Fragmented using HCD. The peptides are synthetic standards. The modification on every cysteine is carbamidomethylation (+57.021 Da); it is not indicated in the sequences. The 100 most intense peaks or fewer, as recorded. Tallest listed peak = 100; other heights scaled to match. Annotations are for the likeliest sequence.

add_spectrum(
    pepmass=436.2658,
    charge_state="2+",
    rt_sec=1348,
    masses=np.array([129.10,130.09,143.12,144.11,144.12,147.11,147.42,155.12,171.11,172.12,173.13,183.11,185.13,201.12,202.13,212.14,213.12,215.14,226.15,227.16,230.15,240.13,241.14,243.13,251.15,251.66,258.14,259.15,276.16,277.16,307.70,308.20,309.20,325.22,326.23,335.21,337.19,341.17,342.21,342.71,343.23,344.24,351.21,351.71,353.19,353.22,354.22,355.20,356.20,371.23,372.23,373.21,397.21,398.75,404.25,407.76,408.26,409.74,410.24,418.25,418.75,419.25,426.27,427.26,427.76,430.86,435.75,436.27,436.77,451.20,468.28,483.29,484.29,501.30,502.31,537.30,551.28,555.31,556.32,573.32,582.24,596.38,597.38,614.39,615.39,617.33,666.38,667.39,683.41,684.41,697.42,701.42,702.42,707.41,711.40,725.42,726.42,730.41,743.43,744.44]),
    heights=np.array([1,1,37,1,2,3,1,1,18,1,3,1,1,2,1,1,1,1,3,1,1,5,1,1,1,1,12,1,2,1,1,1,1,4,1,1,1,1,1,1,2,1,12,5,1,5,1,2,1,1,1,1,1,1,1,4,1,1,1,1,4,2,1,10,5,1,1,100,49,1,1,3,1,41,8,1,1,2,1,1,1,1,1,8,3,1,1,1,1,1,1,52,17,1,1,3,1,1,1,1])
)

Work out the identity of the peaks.
129.10 [y1-H2O] | 130.09 [y1-NH3] | 143.12 [a2] | 144.12 [a2 13C] | 147.11 [y1] | 171.11 [b2] | 172.12 [b2 13C] | 173.13 [int LS-CO] | 183.11 [int LS-H2O] | 201.12 [int LS] | 202.13 [int LS 13C] | 226.15 [int PK] | 227.16 [int PK 13C] | 230.15 [a3] | 240.13 [b3-H2O] | 241.14 [b3-H2O 13C] | 251.15 [y4^2] | 251.66 [y4^2 13C] | 258.14 [b3] | 259.15 [b3 13C] | 276.16 [y2] | 277.16 [y2 13C] | 307.70 [y5^2] | 337.19 [int PKE-H2O] | 342.21 [y6-H2O^2] | 342.71 [y6-H2O^2 13C] | 343.23 [a4] | 344.24 [a4 13C] | 351.21 [y6^2] | 351.71 [y6^2 13C] | 353.22 [b4-H2O] | 354.22 [b4-H2O 13C] | 355.20 [int PKE] | 356.20 [int PKE 13C] | 371.23 [b4] | 372.23 [b4 13C] | 398.75 [y7-H2O^2] | 404.25 [y3] | 407.76 [y7^2] | 408.26 [y7^2 13C] | 426.27 [int SLPK] | 427.26 [p-H2O^2] | 427.76 [p-H2O^2 13C] | 436.27 [p^2] | 436.77 [p^2 13C] | 468.28 [b5] | 483.29 [y4-H2O] | 484.29 [y4-H2O 13C] | 501.30 [y4] | 502.31 [y4 13C] | 596.38 [b6] | 597.38 [b6 13C] | 614.39 [y5] | 615.39 [y5 13C] | 683.41 [y6-H2O] | 684.41 [y6-H2O 13C] | 697.42 [a7] | 701.42 [y6] | 702.42 [y6 13C] | 707.41 [b7-H2O] | 725.42 [b7] | 726.42 [b7 13C]

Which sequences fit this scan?
GLSLPKEK
Confidence: firm

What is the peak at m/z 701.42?
Identity of m/z 701.42: y6 - the last 6 residues (SLPKEK), charge 1+.

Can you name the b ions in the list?
b2, b3, b4, b5, b6 and b7.

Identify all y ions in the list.
y1, y2, y3, y4, y5, y6 and y7.

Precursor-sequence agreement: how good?
We calculate m/z 436.2660, so the error is -0.5 ppm.